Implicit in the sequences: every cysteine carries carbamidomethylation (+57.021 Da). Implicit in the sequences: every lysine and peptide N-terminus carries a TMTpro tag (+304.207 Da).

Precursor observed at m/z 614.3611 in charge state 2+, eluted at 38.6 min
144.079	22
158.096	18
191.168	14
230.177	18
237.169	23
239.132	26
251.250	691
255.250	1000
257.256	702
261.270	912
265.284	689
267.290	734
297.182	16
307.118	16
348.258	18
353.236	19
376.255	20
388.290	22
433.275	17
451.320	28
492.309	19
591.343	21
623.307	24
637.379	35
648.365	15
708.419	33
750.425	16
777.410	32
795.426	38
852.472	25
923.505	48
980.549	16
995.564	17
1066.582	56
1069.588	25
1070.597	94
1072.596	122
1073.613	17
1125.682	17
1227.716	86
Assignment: AGSAGEK, 90%
Elemental formula: C40[13C]14H92N10[15N]4O17 | Bonds covered: 6 of 6 | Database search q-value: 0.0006 | Protein: Cytoskeleton-associated protein 5 (Ckap5, A0A8C2M2M6) | Species: Cricetulus griseus | Stretches of unproven order: none
What each peak is: precursor at 1227.716, y3 at 637.379, y4 at 708.419, b6 at 777.410, y1 at 451.320, y6 at 852.472, b4 at 591.343, b1 at 376.255, a3 at 492.309, a1 at 348.258, b2 at 433.275, b5 at 648.365

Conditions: Organism of origin: Cricetulus griseus. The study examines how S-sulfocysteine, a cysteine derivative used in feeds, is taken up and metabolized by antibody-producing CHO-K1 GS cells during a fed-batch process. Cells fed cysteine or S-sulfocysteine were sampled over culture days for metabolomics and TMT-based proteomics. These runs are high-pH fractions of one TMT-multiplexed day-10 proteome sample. Sample details: run type: fraction series; strain: CHO-K1 GS; material: cells; extract: tryptic peptides, high pH reversed-phase fraction; fraction: fraction 2. The digesting enzyme was trypsin. What were the spectra measured on? timsTOF Pro.